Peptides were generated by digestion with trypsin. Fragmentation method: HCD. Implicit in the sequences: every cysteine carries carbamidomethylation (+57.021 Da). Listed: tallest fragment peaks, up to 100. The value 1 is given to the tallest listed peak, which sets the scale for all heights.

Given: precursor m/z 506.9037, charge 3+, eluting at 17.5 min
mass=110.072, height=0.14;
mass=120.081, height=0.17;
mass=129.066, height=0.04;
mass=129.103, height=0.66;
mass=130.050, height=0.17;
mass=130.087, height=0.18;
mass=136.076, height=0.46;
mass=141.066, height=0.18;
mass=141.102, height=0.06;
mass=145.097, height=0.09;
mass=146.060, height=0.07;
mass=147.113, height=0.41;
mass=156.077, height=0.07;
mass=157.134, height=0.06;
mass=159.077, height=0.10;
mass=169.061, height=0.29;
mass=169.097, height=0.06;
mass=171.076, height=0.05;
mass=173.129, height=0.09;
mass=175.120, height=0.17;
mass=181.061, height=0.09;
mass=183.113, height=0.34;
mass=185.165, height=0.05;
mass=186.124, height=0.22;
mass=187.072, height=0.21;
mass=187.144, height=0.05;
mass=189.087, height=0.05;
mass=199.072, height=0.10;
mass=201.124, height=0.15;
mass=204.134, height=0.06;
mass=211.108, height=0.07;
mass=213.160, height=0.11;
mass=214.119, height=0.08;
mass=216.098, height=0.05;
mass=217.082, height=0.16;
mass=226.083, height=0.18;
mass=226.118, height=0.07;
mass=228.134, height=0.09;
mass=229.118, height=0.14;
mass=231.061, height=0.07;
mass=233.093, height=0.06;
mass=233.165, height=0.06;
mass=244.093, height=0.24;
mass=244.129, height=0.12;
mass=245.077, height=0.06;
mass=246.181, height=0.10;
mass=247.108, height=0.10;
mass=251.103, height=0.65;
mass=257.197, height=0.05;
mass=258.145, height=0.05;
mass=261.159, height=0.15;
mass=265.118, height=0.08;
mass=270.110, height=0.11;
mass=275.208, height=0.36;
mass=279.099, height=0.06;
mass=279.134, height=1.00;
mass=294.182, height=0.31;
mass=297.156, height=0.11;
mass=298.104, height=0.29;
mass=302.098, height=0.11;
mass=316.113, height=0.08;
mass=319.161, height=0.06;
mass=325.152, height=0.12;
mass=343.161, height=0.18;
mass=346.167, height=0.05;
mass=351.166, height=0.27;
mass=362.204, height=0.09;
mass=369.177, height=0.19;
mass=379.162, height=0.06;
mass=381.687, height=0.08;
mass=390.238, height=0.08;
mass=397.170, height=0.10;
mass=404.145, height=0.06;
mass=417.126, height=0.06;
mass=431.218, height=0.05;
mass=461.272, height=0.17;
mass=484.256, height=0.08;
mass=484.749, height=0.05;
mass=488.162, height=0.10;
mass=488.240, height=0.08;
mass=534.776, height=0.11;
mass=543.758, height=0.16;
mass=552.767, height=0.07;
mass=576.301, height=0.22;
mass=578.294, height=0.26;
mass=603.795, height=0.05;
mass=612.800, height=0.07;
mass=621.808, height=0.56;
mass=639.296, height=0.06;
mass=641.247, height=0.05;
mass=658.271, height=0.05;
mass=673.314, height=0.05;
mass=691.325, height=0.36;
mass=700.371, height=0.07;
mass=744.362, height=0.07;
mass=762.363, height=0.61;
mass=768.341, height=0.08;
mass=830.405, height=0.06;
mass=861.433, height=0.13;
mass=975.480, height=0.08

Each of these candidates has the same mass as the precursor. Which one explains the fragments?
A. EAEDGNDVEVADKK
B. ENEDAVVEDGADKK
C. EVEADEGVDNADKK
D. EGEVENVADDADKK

Choice D, EGEVENVADDADKK. Matched b and y ions: 4 for A, 11 for B, 7 for C and 17 for D.

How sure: confident, 99%
Assigned peaks:
mz,ion
129.10,y1-18
130.09,y1-17
147.11,y1
159.08,a2
169.06,b2-18
187.07,b2
257.20,y2-18
275.21,y2
298.10,b3-18
302.10,int. ADD
316.11,b3
325.15,int. VEN-18
343.16,int. VEN
346.17,y6^2+
381.69,y7^2+
390.24,y3
397.17,b4-18
417.13,int. DDAD
431.22,y8^2+
461.27,y4
488.24,y9^2+
543.76,y10-18^2+
552.77,y10^2+
576.30,y5
641.25,b6-17
658.27,b6
673.31,y6-18
691.33,y6
744.36,y7-18
762.36,y7
861.43,y8
975.48,y9